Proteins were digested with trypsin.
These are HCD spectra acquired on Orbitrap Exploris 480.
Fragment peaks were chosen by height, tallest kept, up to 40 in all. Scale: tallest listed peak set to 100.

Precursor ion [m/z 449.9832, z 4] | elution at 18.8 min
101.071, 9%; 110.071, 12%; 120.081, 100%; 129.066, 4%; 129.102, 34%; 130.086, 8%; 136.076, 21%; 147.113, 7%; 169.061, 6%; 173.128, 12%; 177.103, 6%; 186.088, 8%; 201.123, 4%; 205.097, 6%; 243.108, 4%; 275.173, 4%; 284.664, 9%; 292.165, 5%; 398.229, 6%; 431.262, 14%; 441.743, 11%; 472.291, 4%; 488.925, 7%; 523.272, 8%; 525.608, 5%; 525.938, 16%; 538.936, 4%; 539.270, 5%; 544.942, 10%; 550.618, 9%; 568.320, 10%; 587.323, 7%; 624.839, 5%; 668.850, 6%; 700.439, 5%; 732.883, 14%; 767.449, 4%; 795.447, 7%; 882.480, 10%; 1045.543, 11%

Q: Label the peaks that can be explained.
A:
  101.071 imm. Q
  110.071 imm. H
  120.081 imm. F
  129.066 int GA
  129.102 y1-H2O
  130.086 y1-NH3
  136.076 imm. Y
  147.113 y1
  177.103 a2
  186.088 int GQ
  201.123 y2-NH3
  205.097 b2
  243.108 int GQG
  275.173 y3
  284.664 y6++
  292.165 int YK
  398.229 y9++
  431.262 y5
  441.743 y10++
  488.925 y15+++
  523.272 y11++
  550.618 y17+++
  568.320 y6
  587.323 y12++
  668.850 y13++
  732.883 y15++
  795.447 y9
  882.480 y10
  1045.543 y11

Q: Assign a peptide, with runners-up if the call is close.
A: FGQGAYKYSGGLHGVGAK - 0.99